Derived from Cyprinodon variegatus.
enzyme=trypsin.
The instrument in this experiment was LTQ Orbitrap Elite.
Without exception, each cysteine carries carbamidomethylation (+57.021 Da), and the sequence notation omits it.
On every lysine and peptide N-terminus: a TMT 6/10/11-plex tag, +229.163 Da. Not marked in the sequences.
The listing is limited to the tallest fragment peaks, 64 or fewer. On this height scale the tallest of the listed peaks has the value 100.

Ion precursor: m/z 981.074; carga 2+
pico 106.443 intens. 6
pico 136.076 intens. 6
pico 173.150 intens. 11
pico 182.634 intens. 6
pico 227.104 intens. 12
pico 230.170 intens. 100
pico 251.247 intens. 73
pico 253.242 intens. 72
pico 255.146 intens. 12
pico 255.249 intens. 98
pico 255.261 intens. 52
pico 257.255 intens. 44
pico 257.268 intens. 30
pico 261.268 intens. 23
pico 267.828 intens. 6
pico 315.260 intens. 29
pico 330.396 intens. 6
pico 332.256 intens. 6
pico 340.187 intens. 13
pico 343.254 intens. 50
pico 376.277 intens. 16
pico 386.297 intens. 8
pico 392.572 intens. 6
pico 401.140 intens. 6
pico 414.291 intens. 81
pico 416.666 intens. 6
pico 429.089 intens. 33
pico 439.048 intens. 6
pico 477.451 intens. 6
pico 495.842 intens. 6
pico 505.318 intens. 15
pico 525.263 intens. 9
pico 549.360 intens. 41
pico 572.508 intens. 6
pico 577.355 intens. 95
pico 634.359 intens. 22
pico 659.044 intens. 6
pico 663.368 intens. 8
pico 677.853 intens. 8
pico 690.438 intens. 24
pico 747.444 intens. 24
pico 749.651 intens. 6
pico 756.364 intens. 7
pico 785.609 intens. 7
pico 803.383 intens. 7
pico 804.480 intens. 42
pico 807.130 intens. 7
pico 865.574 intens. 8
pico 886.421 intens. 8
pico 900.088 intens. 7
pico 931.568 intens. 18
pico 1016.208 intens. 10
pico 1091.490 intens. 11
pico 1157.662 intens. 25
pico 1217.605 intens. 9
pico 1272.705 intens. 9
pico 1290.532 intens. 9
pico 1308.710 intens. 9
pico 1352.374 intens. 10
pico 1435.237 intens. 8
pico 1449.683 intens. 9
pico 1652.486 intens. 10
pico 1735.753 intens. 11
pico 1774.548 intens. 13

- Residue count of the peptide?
  The peptide has 13 residues.

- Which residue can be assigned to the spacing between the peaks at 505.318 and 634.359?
  Gap 129.041: glutamate (E), residue mass 129.043.

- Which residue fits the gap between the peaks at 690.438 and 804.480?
  The interval measures 114.042 and matches asparagine (N), residue mass 114.043.

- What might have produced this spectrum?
  LAYINPELALEEK, probability 99%

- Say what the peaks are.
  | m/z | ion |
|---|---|
| 376.277 | y1 |
| 505.318 | y2 |
| 634.359 | y3 |
| 747.444 | y4 |
| 931.568 | y6 |
| 1157.662 | y8 |
| 343.254 | b1 |
| 414.291 | b2 |
| 577.355 | b3 |
| 690.438 | b4 |
| 804.480 | b5 |
| 315.260 | a1 |
| 386.297 | a2 |
| 549.360 | a3 |
| 340.187 | int. PEL |
| 136.076 | immonium Y |
| 230.170 | whole tag |

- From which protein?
  Stress-induced-phosphoprotein 1 (A0A3Q2DAR3), residues 352 to 364.